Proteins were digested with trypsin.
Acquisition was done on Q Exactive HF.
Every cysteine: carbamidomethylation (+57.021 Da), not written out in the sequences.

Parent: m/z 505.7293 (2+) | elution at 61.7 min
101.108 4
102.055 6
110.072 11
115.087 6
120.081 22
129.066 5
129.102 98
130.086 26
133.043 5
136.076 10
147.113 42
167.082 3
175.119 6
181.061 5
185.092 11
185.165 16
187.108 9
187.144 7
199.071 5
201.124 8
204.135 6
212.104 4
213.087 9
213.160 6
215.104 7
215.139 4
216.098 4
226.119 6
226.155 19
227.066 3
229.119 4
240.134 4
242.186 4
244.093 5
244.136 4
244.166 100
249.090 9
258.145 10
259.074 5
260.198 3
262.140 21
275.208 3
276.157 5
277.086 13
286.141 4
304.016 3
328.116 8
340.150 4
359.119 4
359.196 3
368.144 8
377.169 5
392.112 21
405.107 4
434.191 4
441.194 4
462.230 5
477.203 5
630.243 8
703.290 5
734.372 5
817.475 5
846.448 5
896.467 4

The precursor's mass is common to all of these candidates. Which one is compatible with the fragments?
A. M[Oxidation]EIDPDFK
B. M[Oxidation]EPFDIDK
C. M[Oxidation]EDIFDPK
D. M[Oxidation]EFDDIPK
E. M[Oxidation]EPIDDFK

C, M[Oxidation]EDIFDPK. The counts of b and y ions that match are 3 for A, 4 for B, 6 for C, 4 for D and 3 for E.

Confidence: high
Interpreted peaks: 101.108 [imm K] | 102.055 [imm E] | 120.081 [imm F] | 129.102 [y1-H2O] | 130.086 [y1-NH3] | 147.113 [y1] | 213.087 [b2-CH4SO] | 226.155 [y2-H2O] | 244.166 [y2] | 249.090 [a2] | 259.074 [b2-H2O] | 277.086 [b2] | 328.116 [b3-CH4SO] | 359.196 [y3] | 392.112 [b3] | 703.290 [b6-CH4SO] | 734.372 [y6]